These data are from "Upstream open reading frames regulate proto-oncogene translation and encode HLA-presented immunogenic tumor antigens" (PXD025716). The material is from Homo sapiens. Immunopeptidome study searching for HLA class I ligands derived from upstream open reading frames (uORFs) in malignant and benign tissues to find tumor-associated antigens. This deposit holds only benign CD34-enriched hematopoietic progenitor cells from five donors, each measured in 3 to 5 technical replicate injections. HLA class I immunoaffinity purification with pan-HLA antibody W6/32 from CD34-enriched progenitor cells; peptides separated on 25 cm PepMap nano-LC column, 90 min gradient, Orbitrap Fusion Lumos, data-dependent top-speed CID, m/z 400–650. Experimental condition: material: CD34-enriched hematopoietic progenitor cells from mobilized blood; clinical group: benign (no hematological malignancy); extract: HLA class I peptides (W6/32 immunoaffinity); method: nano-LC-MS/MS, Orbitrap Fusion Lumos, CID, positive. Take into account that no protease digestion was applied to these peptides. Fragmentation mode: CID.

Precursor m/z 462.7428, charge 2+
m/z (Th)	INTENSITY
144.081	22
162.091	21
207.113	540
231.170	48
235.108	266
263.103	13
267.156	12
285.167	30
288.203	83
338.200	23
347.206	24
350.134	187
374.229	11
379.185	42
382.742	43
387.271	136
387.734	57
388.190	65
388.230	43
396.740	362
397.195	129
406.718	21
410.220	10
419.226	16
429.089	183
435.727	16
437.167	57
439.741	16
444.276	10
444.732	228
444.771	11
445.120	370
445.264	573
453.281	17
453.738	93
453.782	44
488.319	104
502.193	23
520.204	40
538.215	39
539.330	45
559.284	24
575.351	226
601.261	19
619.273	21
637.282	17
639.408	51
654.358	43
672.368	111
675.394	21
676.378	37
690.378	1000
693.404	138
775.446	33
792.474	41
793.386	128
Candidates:
1. SFDSTVRL (secure)
Mods: none | Precursor mass error: -0.2 ppm | Intensity explained: 55% | Backbone bonds with an ion: 7 of 7
What each peak is: 690.378 = y6, 207.113 = a2, 235.108 = b2, 575.351 = y5, 350.134 = b3, 387.271 = y3, 397.195 = b7²⁺, 793.386 = b7, 672.368 = y6-H2O, 488.319 = y4, 453.738 = precursor-H2O²⁺, 288.203 = y2, 388.190 = b7-H2O²⁺, 437.167 = b4, 520.204 = b5-H2O, 538.215 = b5, 619.273 = b6-H2O, 637.282 = b6, 419.226 = y7²⁺, 263.103 = int FD, 410.220 = y7-H2O²⁺